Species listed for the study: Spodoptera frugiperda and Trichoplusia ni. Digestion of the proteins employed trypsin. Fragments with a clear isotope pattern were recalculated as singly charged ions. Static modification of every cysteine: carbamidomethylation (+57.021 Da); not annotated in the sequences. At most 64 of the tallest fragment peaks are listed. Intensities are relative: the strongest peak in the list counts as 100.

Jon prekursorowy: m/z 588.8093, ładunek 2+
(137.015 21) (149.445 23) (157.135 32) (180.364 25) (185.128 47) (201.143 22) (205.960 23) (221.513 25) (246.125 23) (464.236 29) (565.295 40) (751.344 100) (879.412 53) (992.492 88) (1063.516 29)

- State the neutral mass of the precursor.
  The m/z less the proton mass (1.00728), all multiplied by 2, is 1175.604 Da.

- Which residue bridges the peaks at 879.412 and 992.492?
  The step is 113.080; leucine or isoleucine (L/I) has residue mass 113.084 and matches it.

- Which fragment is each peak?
  464.236 = y4; 751.344 = y7 +DAT; 879.412 = y8 +Q; 992.492 = y9 +L; 1063.516 = y10 +A; 185.128 = b2 +LA; 157.135 = a2

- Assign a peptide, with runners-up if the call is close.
  LALQDATSETK
Conf.: near certain, 99%
Not ruled out: -

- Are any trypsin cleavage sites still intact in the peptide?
  No missed cleavages.

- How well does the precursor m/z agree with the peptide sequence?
  We calculate m/z 588.8090, so the error is +0.6 ppm.

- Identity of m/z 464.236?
  Identity of m/z 464.236: y4 - the last 4 residues (SETK), charge 1+.